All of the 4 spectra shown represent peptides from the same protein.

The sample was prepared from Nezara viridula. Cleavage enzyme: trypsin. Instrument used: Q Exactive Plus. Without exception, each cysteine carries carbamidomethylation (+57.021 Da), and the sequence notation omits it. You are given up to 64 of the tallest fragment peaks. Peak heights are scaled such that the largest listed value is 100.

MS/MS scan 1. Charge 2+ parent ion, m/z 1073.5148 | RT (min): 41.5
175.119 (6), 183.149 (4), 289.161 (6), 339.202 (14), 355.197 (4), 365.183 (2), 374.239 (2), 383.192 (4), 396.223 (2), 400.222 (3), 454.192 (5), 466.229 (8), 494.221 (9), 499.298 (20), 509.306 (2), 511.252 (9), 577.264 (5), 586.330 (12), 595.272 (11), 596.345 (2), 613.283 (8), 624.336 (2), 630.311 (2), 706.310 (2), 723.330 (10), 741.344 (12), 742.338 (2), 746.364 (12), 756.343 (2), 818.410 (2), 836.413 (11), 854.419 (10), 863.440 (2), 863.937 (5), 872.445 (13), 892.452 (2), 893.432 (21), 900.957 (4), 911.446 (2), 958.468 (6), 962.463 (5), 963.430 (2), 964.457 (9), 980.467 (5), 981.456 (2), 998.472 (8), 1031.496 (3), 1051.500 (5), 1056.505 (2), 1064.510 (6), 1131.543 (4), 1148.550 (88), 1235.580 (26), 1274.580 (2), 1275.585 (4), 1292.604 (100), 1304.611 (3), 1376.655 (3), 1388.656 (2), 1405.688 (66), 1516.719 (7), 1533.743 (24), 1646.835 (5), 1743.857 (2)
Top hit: TEN[Deamidated]GPLQLGSPSAFCSPINR [0.98]
Marked peaks: 175.12 (y1); 289.16 (y2); 499.30 (y4); 586.33 (y5); 746.36 (y6); 893.43 (y7); 964.46 (y8); 1051.50 (y9); 1148.55 (y10); 1235.58 (y11); 1292.60 (y12); 1405.69 (y13); 1533.74 (y14); 1646.84 (y15); 872.45 (y16^2); 900.96 (y17^2); 958.47 (y18^2); 613.28 (b6); 741.34 (b7); 854.42 (b8); 911.45 (b9); 998.47 (b10); 1274.58 (y12-H2O); 1275.59 (y12-NH3); 1388.66 (y13-NH3); 1516.72 (y14-NH3); 863.44 (y16-H2O^2); 863.94 (y16-NH3^2); 892.45 (y17-NH3^2); 595.27 (b6-H2O); 723.33 (b7-H2O); 836.41 (b8-H2O); 980.47 (b10-H2O); 981.46 (b10-NH3); 1064.51 (parent-H2O^2); 339.20 (internal PLQ); 355.20 (internal LGSP); 383.19 (internal N[Deamidated]GPL); 396.22 (internal GPLQ); 509.31 (internal PLQLG)

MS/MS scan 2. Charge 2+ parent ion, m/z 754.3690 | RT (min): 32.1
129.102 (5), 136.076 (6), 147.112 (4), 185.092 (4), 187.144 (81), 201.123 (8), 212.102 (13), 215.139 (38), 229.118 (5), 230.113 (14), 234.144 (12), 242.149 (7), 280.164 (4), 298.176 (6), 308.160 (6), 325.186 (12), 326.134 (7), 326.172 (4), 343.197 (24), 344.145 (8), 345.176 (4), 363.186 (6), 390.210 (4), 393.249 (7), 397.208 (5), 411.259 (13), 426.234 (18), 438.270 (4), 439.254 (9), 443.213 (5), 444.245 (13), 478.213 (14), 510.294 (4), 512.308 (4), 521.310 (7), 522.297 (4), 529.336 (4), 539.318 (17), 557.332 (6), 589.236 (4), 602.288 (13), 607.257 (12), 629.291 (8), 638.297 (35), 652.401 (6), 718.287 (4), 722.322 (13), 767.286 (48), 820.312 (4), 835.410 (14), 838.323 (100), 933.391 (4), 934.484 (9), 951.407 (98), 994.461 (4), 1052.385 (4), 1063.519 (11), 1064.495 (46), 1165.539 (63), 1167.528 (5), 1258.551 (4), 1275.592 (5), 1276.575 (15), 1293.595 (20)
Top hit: TLQTLLACEDESK [0.99]
Marked peaks: 147.11 (y1); 234.14 (y2); 363.19 (y3); 478.21 (y4); 607.26 (y5); 767.29 (y6); 838.32 (y7); 951.41 (y8); 1064.50 (y9); 1165.54 (y10); 1293.60 (y11); 215.14 (b2); 343.20 (b3); 444.25 (b4); 557.33 (b5); 129.10 (y1-H2O); 345.18 (y3-H2O); 820.31 (y7-H2O); 933.39 (y8-H2O); 1275.59 (y11-H2O); 1276.58 (y11-NH3); 638.30 (y11-H2O^2); 325.19 (b3-H2O); 326.17 (b3-NH3); 426.23 (b4-H2O); 539.32 (b5-H2O); 652.40 (b6-H2O); 187.14 (a2); 529.34 (a5); 212.10 (internal QT-H2O); 230.11 (internal QT); 242.15 (internal LQ)

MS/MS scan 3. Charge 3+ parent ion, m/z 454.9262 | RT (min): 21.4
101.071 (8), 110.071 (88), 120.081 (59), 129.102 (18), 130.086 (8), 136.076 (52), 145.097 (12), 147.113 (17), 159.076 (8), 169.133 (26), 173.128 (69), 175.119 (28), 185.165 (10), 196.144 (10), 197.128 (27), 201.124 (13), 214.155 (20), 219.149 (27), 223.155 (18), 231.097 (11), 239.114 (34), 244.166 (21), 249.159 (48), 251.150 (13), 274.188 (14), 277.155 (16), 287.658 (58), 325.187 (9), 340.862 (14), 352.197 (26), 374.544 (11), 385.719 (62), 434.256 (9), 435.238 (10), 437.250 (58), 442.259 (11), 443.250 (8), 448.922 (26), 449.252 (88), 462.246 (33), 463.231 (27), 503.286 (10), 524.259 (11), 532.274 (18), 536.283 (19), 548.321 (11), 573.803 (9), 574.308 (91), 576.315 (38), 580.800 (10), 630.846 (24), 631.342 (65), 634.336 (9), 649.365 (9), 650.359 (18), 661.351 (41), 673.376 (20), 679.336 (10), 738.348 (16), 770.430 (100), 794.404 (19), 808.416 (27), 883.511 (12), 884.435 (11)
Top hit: QLTHIPVHYVR [0.99]
Marked peaks: 175.12 (y1); 274.19 (y2); 437.25 (y3); 574.31 (y4); 287.66 (y4^2); 673.38 (y5); 770.43 (y6); 385.72 (y6^2); 883.51 (y7); 442.26 (y7^2); 340.86 (y8^3); 374.54 (y9^3); 325.19 (b3-H2O); 462.25 (b4-H2O); 463.23 (b4-NH3); 576.32 (b5-NH3); 101.07 (a1); 214.16 (a2); 448.92 (parent-H2O^3); 449.25 (parent-NH3^3); 169.13 (internal PV-CO); 197.13 (internal PV); 223.16 (internal HI-CO); 239.11 (internal TH); 251.15 (internal HI); 352.20 (internal LTH); 110.07 (imm H); 136.08 (imm Y)

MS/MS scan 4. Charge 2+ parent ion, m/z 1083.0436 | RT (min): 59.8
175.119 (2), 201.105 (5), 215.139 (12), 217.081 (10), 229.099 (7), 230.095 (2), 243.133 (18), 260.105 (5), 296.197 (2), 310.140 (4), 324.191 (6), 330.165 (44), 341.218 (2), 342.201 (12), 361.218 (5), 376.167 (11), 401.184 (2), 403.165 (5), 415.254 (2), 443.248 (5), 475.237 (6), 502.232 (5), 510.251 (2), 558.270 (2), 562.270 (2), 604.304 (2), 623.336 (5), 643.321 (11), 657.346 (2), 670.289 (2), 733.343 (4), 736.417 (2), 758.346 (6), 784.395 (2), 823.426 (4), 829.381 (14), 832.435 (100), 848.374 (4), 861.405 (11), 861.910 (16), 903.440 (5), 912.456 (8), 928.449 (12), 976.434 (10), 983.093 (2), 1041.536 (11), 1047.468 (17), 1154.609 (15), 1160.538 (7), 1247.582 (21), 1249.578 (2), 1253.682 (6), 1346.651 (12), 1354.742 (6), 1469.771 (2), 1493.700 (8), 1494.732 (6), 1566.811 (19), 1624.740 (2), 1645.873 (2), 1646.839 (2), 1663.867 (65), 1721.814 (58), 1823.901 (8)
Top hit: EIVCPPDTVILVADTFYGR [0.90]
Marked peaks: 175.12 (y1); 643.32 (y5); 758.35 (y6); 829.38 (y7); 928.45 (y8); 1041.54 (y9); 1154.61 (y10); 1253.68 (y11); 1354.74 (y12); 1469.77 (y13); 1566.81 (y14); 1663.87 (y15); 832.44 (y15^2); 1823.90 (y16); 912.46 (y16^2); 243.13 (b2); 342.20 (b3); 502.23 (b4); 1645.87 (y15-H2O); 1646.84 (y15-NH3); 823.43 (y15-H2O^2); 903.44 (y16-H2O^2); 324.19 (b3-H2O); 215.14 (a2); 217.08 (internal DT); 260.11 (internal VC); 310.14 (internal PPD); 623.34 (internal PPDTVI)

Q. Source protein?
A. SUEL-type lectin domain-containing protein (NEZAVI_LOCUS14679, A0A9P0HSF6).

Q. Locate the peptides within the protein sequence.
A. TLQTLLACEDESK (59-71), EIVCPPDTVILVADTFYGR (72-90), QLTHIPVHYVR (1095-1105), TENGPLQLGSPSAFCSPINR (1162-1181).

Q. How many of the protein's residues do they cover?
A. Coverage = 63/1187 residues = 5%.